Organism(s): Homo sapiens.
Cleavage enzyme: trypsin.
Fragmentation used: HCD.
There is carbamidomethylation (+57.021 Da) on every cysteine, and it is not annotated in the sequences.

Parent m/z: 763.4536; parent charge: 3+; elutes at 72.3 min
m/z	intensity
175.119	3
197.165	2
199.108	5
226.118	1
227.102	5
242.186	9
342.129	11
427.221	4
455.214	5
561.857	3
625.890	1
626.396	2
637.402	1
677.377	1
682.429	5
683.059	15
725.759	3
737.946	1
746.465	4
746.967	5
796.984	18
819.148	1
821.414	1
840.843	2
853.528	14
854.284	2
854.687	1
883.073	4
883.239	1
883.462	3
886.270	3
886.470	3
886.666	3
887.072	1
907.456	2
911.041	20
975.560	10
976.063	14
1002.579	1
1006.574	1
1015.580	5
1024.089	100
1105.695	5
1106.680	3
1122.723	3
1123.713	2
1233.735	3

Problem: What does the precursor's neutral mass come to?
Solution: It comes to 2287.339 Da, via (m/z − 1.00728) × 3.

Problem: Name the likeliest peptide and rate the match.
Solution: LKPEDITQIQPQQLVLRLR
Confidence in the match: almost certain

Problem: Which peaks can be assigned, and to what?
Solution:
m/z 1024.089: y17++
m/z 911.041: y15++
m/z 796.984: y13++
m/z 683.059: y17+++
m/z 853.528: y14++
m/z 976.063: y16++ 13C
m/z 342.129: PED internal
m/z 975.560: y16++
m/z 242.186: b2
m/z 227.102: PE internal
m/z 199.108: PE-CO internal
m/z 455.214: PEDI internal
m/z 746.967: y12++ 13C
m/z 1105.695: y9-NH3
m/z 1015.580: y17-NH3++
m/z 682.429: y11++
m/z 746.465: y12++
m/z 561.857: y9++
m/z 725.759: y18+++
m/z 1233.735: y10-NH3
m/z 175.119: y1
m/z 1122.723: y9
m/z 626.396: y10++ 13C
m/z 226.118: QP internal
m/z 625.890: y10++
m/z 737.946: y12-NH3++